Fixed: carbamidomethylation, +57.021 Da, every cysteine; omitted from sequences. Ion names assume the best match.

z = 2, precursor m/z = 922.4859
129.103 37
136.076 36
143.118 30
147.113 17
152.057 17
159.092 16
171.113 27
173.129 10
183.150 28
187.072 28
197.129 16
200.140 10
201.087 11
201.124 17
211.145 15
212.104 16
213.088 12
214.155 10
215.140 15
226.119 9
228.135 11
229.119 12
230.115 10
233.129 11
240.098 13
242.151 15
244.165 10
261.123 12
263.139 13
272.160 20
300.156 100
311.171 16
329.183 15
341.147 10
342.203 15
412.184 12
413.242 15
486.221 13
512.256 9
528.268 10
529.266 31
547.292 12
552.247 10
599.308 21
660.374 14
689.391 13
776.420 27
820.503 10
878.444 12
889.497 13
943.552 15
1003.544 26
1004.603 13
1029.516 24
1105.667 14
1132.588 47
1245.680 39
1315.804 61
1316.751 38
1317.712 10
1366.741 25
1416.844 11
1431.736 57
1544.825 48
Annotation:
129.103: y1-H2O
147.113: y1
187.072: b2
272.160: a3
300.156: b3
342.203: int ILD
413.242: b4
528.268: b5
599.308: b6
689.391: y6
776.420: y7
889.497: y8
1003.544: y9
1132.588: y10
1245.680: y11
1431.736: y13
1544.825: y14
Potential peptides:
- DAILDALENLSGDELKK (99%)
PTMs: none | Elemental formula: C79H134N20O30 | Monoisotopic mass: 1842.9575 Da | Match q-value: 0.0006 | Neutral mass: 1842.957 Da

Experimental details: Species sampled: Mus musculus. The study asks how deficiency of insulin-degrading enzyme (IDE) affects protein homeostasis and the unfolded protein response in pancreatic beta cells. Islets from three IDE knockout and three wild-type non-obese diabetic (NOD) mice were compared by label-free proteomics, each sample injected three times. Conditions of this sample: strain: NOD; material: pancreatic islets. The enzyme used for digestion was trypsin. The measurements were made on timsTOF. Where isotope peaks gave a fragment's charge, it was converted to its singly charged m/z.